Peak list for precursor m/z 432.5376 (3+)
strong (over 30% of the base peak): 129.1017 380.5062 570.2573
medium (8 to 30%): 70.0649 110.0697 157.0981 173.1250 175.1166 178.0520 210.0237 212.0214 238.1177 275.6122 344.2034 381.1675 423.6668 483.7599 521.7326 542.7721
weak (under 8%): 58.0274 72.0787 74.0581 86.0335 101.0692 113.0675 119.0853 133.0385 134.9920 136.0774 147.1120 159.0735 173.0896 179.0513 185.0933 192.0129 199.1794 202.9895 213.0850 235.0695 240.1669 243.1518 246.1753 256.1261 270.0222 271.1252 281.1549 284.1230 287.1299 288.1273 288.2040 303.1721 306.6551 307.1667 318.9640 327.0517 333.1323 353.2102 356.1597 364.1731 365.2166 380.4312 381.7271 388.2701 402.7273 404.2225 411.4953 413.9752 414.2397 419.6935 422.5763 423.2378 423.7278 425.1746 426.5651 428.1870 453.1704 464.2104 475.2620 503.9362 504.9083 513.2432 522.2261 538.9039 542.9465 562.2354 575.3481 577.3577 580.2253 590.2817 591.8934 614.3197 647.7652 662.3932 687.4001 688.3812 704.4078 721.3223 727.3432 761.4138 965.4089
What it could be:
  GVPDAEHDATQR | 99%
Formula: C52H82N18O21
Theoretical neutral mass: 1294.5902 Da
Error: +0.6 ppm
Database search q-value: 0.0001
From protein: Stress up-regulated Nod 19 protein (L484_011611, W9RZ49)
Location: 104-115
Precursor neutral mass: 1294.591 Da
Peak assignments: 175.1166 is y1 | 303.1721 is y2 | 404.2225 is y3 | 475.2620 is y4 | 590.2817 is y5 | 727.3432 is y6 | 364.1731 is y6^2 | 464.2104 is y8^2 | 521.7326 is y9^2 | 570.2573 is y10^2 | 380.5062 is y10^3 | 157.0981 is b2 | 287.1299 is y5-NH3^2 | 419.6935 is y7-H2O^2 | 129.1017 is a2 | 284.1230 is internal PDA | 425.1746 is internal HDAT | 453.1704 is internal DAEH | 70.0649 is immonium P | 72.0787 is immonium V | 74.0581 is immonium T | 101.0692 is immonium Q | 110.0697 is immonium H

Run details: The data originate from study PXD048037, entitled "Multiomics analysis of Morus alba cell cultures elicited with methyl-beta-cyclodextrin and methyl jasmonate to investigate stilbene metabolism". Organism of origin: Morus alba. Lyophilized cells washed, phenol protein extraction, methanol/ammonium acetate precipitation, trypsin digestion, C18 cleanup; Agilent 1290 UHPLC with AdvanceBio Peptide mapping column, 3-40% ACN gradient, 6550 iFunnel Q-TOF, Auto MS/MS top 20, label-free. The sample: material: suspension culture cells; extract: total protein, phenol extraction, tryptic digest. Enzyme used for proteolysis: trypsin. These are CID spectra acquired on 6550 iFunnel Q-TOF LC/MS.